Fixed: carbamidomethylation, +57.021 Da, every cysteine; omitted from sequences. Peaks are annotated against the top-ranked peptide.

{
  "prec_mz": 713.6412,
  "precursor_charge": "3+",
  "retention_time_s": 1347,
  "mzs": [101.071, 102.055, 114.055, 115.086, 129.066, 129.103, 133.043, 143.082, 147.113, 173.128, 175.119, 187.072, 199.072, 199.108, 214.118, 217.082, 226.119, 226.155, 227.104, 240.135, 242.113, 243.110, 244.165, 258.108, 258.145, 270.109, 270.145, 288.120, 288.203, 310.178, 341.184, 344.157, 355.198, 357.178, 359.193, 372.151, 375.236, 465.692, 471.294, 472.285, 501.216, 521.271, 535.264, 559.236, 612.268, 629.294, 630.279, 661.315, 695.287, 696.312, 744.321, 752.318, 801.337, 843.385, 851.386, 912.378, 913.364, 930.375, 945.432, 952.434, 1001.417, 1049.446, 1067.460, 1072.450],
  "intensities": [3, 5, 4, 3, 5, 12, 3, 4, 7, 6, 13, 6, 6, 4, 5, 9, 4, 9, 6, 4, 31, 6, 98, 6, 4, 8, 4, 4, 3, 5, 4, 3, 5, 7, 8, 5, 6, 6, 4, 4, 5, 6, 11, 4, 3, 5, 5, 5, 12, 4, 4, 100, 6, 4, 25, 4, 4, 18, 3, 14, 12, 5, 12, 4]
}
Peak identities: {"a(2)": 101.07, "imm E": 102.06, "int(AA-CO)": 115.09, "b(2)": 129.07, "imm C(cam)": 133.04, "int(AA)": 143.08, "y(1)": 175.12, "int(GE)": 187.07, "int(DT-H2O)": 199.07, "int(DT)": 217.08, "int(EK-H2O)": 240.14, "b(5)-NH3²⁺": 242.11, "b(3)": 243.11, "int(GEA)": 258.11, "int(EK)": 258.15, "int(ADT-H2O)": 270.11, "int(ADT)": 288.12, "y(2)": 288.20, "a(4)": 344.16, "b(4)": 372.15, "y(3)": 375.24, "b(9)²⁺": 465.69, "b(10)²⁺": 501.22, "y(4)": 535.26, "b(6)-NH3": 612.27, "b(6)": 629.29, "b(7)": 744.32, "y(6)": 752.32, "b(8)": 801.34, "y(7)": 851.39, "b(9)": 930.38, "y(8)": 952.43, "b(10)": 1001.42, "y(9)-H2O": 1049.45, "y(9)": 1067.46, "b(11)": 1072.45}
Sequences that fit:
* AGNEKEDGEAADTVGCCSLR (secure)
Mods: only the fixed ones
Calculated mass: 2137.9004 Da
Error: +0.6 ppm
Observed mass: 2137.902 Da
Order taken from the database: A1-G2, K5-E6, G15-C16

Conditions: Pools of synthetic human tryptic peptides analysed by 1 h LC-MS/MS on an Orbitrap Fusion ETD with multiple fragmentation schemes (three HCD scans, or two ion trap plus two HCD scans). Recorded for this sample: run type: standard. The peptide ions were fragmented by HCD. No biological sample was used; the peptides were synthesised.